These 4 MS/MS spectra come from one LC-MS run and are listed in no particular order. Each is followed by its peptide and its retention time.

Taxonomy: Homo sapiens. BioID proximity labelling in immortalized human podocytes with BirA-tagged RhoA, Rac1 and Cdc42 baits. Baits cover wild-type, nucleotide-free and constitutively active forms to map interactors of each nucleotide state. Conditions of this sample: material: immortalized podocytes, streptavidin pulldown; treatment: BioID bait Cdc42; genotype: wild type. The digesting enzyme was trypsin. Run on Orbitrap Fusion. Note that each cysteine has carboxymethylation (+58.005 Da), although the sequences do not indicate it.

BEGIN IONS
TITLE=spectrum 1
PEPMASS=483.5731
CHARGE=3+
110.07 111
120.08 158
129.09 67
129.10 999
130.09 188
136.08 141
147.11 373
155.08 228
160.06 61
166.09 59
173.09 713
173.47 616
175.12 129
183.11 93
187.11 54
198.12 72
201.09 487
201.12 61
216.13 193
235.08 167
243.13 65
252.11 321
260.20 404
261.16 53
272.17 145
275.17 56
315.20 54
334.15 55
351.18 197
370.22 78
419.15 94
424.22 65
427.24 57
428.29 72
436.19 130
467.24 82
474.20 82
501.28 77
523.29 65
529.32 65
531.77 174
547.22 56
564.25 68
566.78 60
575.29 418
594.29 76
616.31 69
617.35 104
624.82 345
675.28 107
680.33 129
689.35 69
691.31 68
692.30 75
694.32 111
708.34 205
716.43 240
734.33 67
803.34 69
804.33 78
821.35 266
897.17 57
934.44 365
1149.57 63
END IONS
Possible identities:
- AEVSKLEQQCQK, secure, 99%
Fragment ions: y1-H2O (129.10), a2 (173.09), b2 (201.09), y9²⁺ (575.29), y1 (147.11), y7 (934.44), y10²⁺ (624.82), y6 (821.35), int(SK) (216.13), y1-NH3 (130.09), y8²⁺ (531.77), y3 (436.19), y11-H2O²⁺ (680.33), y5-NH3 (675.28), y6-NH3 (804.33), y5 (692.30), int(SK-H2O) (198.12), int(VSKL) (428.29), y11²⁺ (689.35), y6-H2O (803.34), y10-NH3²⁺ (616.31), y4 (564.25), int(LE) (243.13), y9 (1149.57), y9-NH3²⁺ (566.78), y2 (275.17), y4-NH3 (547.22), int(VSK) (315.20)
Retention time: 39.2 min

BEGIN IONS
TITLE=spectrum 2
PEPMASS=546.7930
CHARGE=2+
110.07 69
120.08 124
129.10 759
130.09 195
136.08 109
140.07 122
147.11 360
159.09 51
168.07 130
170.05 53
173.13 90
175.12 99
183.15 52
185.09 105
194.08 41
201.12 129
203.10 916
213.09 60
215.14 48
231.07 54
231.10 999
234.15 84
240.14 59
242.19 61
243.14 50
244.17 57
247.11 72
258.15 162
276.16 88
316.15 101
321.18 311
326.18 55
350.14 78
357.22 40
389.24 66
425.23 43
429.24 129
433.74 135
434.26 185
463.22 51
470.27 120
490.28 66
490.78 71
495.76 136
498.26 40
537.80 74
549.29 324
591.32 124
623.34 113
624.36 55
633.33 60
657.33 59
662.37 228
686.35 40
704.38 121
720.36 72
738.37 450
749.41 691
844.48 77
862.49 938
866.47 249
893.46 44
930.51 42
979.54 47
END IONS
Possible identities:
- TELSIDISSK, secure, 99%
Fragment ions: b2 (231.10), y8 (862.49), a2 (203.10), y1-H2O (129.10), y7 (749.41), y1 (147.11), y5 (549.29), y3 (321.18), y6 (662.37), y1-NH3 (130.09), y4 (434.26), int(LS) (201.12), int(LSID) (429.24), int(SID) (316.15), int(LS-CO) (173.13), y2 (234.15), y8-H2O (844.48), p-H2O²⁺ (537.80), b2-H2O (213.09), b3-H2O (326.18), int(EL) (243.14), int(EL-CO) (215.14)
Retention time: 78.4 min

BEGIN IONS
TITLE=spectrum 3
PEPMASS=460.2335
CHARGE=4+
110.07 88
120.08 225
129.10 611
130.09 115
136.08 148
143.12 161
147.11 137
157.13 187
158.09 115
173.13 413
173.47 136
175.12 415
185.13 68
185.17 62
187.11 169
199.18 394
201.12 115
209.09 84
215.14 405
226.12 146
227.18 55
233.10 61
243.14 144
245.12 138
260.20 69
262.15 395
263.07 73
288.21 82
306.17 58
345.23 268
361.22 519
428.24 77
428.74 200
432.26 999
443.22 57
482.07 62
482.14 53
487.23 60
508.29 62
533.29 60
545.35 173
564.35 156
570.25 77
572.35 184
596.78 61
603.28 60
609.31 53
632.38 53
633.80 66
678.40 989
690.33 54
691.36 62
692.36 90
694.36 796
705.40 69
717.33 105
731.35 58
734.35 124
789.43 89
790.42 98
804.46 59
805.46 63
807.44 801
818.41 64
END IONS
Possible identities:
- KNPDDFKTCVSLAVSR, secure, 99%
Fragment ions: y4 (432.26), y3 (361.22), y1 (175.12), y2 (262.15), imm F (120.08), y5 (545.35), b2-NH3 (226.12), y2-NH3 (245.12), y1-NH3 (158.09), b6 (717.33), y12²⁺ (692.36), b5 (570.25), int(PDDFK) (603.28), y6 (632.38)
Probably mixed in: LIGEYGLR [z=2] - b2 (227.18), y2 (288.21), y3 (345.23), y4 (508.29), y6 (694.36), y7 (807.44)
Retention time: 76.3 min

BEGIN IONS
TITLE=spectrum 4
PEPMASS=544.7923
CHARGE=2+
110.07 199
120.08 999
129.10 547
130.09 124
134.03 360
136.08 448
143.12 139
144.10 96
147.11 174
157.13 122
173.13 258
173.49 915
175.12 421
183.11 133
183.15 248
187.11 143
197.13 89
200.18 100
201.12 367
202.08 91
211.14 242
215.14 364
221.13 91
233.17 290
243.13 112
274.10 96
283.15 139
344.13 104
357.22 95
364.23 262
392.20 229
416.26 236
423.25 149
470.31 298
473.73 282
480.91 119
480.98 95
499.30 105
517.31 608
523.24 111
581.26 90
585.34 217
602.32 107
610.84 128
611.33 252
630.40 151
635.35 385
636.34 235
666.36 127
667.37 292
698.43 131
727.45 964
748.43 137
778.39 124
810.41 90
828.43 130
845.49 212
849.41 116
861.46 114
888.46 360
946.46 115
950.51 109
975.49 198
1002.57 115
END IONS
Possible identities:
- LSCPITALGR, secure, 99%
Fragment ions: y7 (727.45), y5 (517.31), y1 (175.12), b2 (201.12), y8 (888.46), y7²⁺ (364.23), a2 (173.13), y4 (416.26), y9 (975.49), y6 (630.40), b2-H2O (183.11), y5-H2O (499.30), b3-H2O (344.13)
Retention time: 87.3 min